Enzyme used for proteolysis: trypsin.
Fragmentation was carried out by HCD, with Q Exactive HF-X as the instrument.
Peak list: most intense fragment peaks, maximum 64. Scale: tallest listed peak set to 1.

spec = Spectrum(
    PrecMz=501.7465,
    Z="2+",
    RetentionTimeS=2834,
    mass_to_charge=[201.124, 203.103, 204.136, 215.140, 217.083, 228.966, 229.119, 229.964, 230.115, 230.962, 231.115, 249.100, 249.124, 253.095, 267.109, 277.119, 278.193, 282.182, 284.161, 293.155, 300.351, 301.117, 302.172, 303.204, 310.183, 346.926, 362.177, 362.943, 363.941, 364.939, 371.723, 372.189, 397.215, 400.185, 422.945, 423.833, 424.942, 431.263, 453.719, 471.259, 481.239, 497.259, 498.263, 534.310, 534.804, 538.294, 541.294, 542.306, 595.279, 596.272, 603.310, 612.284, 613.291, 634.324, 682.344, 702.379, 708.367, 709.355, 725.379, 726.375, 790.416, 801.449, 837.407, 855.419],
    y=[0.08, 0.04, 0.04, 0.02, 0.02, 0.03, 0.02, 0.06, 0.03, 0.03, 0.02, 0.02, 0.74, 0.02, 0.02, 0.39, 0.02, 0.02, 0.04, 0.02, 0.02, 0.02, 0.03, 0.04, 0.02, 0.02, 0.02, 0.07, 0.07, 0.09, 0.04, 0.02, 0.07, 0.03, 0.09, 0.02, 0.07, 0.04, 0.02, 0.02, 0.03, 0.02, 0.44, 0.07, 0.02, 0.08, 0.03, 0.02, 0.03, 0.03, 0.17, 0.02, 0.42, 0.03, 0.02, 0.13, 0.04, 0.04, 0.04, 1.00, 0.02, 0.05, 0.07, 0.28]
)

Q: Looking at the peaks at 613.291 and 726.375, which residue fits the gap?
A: The interval measures 113.084 and matches leucine or isoleucine (L/I), residue mass 113.084.

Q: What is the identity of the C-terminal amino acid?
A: Arginine (R)

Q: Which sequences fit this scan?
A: FELDTSER(+6.02) (confident)

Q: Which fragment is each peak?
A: {"int LD-CO": 201.124, "int DT": 217.083, "int LD": 229.119, "a2": 249.124, "b2": 277.119, "y2-NH3": 293.155, "y2": 310.183, "b3-H2O": 372.189, "y3": 397.215, "y4-NH3": 481.239, "y4": 498.263, "y5-H2O": 595.279, "y5": 613.291, "y6-H2O": 708.367, "y6-NH3": 709.355, "y6": 726.375, "y7-H2O": 837.407, "y7": 855.419}